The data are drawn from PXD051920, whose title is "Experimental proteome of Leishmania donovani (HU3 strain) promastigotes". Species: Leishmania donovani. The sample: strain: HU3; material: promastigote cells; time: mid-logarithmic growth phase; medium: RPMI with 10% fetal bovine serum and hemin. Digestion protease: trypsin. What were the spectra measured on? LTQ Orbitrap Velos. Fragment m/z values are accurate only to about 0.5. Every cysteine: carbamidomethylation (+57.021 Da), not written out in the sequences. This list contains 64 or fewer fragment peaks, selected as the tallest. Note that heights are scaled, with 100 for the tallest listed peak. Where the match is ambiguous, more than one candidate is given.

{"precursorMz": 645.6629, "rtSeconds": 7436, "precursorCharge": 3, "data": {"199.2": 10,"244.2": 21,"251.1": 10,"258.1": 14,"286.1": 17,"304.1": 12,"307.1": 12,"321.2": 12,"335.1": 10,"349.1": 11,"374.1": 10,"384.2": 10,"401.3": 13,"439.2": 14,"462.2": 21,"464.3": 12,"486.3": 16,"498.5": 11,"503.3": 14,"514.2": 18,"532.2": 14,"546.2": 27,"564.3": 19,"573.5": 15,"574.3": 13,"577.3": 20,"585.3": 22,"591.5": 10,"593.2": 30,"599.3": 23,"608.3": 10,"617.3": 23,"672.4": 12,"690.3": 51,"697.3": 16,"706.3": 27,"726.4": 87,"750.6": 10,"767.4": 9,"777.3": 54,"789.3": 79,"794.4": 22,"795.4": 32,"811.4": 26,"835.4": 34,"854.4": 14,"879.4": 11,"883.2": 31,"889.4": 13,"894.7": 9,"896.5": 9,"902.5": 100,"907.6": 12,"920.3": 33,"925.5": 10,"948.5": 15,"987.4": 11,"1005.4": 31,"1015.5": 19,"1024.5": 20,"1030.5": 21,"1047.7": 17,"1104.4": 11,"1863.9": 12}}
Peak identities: y8 = 902.5 | y7 = 789.3 | y6 = 690.3 | b8 = 920.3 | y15^2+ = 883.2 | y4 = 462.2 | y5 = 577.3 | y9 = 1015.5 | b3 = 286.1 | b5 = 486.3 | a3 = 258.1 | y6-18 = 672.4 | y16 = 1863.9 | b16^2+ = 894.7
Candidate: AVDLSHCHILVLDEADK
P(correct): 99%
Alternative assignments: none
Modified residues: only the fixed ones | Elemental formula: C83H135N23O28S | Precursor error: +5.2 ppm | Intensity explained: 32% | Cleavages seen: 11 of 16 | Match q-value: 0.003 | Protein: Probable eukaryotic initiation factor 4A (CGC20_0765, A0A3Q8IEU7) | Location: 168-184 | Taxon: Leishmania donovani